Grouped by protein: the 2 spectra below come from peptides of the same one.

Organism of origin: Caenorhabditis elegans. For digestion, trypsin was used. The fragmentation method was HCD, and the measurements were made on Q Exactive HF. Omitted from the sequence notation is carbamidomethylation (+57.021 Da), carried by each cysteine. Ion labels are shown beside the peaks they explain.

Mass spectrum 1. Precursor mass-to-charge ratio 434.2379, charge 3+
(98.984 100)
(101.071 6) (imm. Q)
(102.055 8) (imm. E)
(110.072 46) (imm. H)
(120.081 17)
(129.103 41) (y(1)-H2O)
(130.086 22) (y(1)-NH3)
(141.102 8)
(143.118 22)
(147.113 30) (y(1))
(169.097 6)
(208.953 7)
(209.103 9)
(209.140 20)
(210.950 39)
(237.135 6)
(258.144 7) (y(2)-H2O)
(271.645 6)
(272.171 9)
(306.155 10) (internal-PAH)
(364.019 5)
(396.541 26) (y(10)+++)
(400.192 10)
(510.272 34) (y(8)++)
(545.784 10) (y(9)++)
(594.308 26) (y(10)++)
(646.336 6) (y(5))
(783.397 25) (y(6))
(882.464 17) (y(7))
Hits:
1. LPAHVHEQLEK 0.99

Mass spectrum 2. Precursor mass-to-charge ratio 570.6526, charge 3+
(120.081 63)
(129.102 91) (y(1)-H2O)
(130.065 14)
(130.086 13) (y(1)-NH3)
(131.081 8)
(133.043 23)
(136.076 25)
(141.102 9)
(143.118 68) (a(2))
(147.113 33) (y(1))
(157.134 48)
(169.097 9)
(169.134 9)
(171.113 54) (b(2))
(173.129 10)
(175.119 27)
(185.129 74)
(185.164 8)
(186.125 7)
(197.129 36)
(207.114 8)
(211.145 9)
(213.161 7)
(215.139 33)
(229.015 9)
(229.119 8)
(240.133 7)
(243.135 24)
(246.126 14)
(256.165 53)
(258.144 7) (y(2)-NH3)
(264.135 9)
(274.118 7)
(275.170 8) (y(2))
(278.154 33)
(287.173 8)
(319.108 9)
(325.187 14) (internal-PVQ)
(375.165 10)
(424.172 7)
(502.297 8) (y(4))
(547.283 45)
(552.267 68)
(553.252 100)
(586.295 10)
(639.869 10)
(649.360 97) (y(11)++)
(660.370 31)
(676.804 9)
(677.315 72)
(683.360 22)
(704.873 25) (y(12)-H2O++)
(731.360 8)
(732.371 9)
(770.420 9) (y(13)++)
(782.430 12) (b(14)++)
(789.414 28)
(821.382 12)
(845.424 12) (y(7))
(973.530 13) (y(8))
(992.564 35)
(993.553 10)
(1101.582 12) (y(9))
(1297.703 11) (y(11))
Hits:
1. VAIEPVQKDEVINQK 0.99

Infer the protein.
Kinesin-like protein unc-104 (unc-104, P23678).